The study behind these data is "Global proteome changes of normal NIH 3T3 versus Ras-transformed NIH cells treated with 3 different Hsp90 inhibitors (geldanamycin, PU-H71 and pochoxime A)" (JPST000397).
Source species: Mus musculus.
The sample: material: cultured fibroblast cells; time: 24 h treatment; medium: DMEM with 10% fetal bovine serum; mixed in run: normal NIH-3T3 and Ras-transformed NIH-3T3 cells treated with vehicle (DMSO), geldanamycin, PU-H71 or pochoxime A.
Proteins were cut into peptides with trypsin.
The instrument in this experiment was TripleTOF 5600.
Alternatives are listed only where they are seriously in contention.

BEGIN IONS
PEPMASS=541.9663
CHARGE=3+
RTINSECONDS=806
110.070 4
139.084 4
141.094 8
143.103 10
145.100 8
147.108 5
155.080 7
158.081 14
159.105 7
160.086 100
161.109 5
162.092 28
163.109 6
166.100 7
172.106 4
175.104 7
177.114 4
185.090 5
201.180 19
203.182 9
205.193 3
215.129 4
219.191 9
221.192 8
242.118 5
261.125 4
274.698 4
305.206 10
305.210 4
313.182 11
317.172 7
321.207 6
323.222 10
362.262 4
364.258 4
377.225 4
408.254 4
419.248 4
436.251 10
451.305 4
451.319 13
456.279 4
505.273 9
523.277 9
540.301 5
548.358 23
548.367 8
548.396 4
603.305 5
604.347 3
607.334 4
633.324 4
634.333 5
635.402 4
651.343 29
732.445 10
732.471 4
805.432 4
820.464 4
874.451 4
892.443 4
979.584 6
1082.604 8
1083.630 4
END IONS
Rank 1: (itraq8)-MSQPGSPSPK(itraq8), near certain
PTMs: an iTRAQ 8-plex tag on the N-terminus and an iTRAQ 8-plex tag on K10 | Molecular formula: C56[13C]14H118N18[15N]2O21S | Calculated mass: 1622.8912 Da | Precursor error: -8.7 ppm | Intensity explained: 21% | Bond coverage: 8 of 9 | Organism: Mus musculus | Measured neutral mass: 1622.877 Da
Interpreted peaks: 451.319: y1, 548.367: y2, 635.402: y3, 732.445: y4, 436.251: b1, 523.277: b2, 651.343: b3, 805.432: b5, 892.443: b6, 1083.630: y8-H2O, 505.273: b2-H2O, 633.324: b3-H2O, 874.451: b6-H2O, 408.254: a1, 305.210: whole tag